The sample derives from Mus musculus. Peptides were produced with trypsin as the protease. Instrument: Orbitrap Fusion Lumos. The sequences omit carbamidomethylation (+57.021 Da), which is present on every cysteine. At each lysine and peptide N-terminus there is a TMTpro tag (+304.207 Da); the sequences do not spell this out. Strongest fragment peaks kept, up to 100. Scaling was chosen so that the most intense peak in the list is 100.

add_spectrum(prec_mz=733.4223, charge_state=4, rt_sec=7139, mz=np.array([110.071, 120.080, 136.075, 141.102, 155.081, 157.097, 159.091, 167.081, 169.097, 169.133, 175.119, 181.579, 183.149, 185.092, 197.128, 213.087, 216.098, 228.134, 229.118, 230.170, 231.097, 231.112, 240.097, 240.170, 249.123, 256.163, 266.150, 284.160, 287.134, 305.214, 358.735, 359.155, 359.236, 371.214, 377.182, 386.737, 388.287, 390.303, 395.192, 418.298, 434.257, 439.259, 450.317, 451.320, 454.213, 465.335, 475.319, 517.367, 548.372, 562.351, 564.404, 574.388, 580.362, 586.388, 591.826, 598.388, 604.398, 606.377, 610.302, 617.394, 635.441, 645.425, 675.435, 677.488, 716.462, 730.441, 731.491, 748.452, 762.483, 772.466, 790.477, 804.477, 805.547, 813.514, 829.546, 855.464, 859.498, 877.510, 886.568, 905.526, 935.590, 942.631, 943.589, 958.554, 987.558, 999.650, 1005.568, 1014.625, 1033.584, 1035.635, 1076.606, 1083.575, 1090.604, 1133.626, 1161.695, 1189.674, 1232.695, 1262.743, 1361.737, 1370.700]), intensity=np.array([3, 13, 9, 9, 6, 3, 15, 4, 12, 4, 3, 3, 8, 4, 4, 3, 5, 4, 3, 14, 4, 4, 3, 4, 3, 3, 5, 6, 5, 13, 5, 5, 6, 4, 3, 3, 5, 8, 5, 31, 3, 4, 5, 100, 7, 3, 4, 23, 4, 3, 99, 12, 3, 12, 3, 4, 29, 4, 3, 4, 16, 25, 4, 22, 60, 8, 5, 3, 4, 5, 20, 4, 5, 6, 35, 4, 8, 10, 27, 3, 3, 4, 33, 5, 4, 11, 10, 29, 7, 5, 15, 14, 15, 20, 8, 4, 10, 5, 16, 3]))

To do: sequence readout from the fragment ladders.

Precursor m/z 733.4223 at 4+ works out to 2929.660 Da neutral mass.

y-ion ladder, read starting at the C-terminus, from H2O plus a proton (19.018):
y1 451.320: +432.302 = K(+304.21)
y2 564.404: +113.084 = L/I
y3 635.441: +71.037 = A
y(n) 942.631: +307.190 = an unread stretch
y(n) 999.650: +57.019 = G
Interval from the last y ion to the full peptide (MH+): 1931.02 = an unread stretch

b series, reading in from the N-terminus, initial value a proton (1.007):
b1 418.298: +417.291 = L/I with the terminal +304.21
b2 517.367: +99.069 = V
b3 604.398: +87.031 = S
b4 790.477: +186.079 = W
b5 877.510: +87.033 = S
b6 1005.568: +128.058 = Q
b7 1076.606: +71.038 = A
b8 1133.626: +57.020 = G
b9 1232.695: +99.069 = V
b10 1361.737: +129.042 = E

The complement of y 999.650 lies 570.29 from b 1361.737: an unread stretch

Result: LVSWSQAGVE<570.29>G<307.190>ALK, incomplete where a mass is shown. Mass does not tell L from I, so L stands for either.

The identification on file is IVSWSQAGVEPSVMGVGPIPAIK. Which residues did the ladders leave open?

The gap of 570.29 is PSVMGV, calculated 570.284.
The gap of 307.190 is PIP, calculated 307.190.
Peptide mass: 2929.660 Da (calculated).

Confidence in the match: 0.98
Matched peaks: y1 451.320, y2 564.404, y3 635.441, y6 942.631, y7 999.650, b1 418.298, b2 517.367, b3 604.398, b4 790.477, b5 877.510, b6 1005.568, b7 1076.606, b8 1133.626, b9 1232.695, b10 1361.737, b3-H2O 586.388, b4-H2O 772.466, b5-H2O 859.498, b6-H2O 987.558, a1 390.303, a4 762.483, internal-PA-CO 141.102, internal-GP 155.081, internal-GV 157.097, internal-PS-H2O 167.081, internal-PA 169.097, internal-PS 185.092, internal-SQ 216.098, internal-AGV 228.134, internal-VE 229.118, internal-PSV-H2O 266.150, internal-PSV 284.160, internal-SQA 287.134, imm(W) 159.091, whole tag 305.214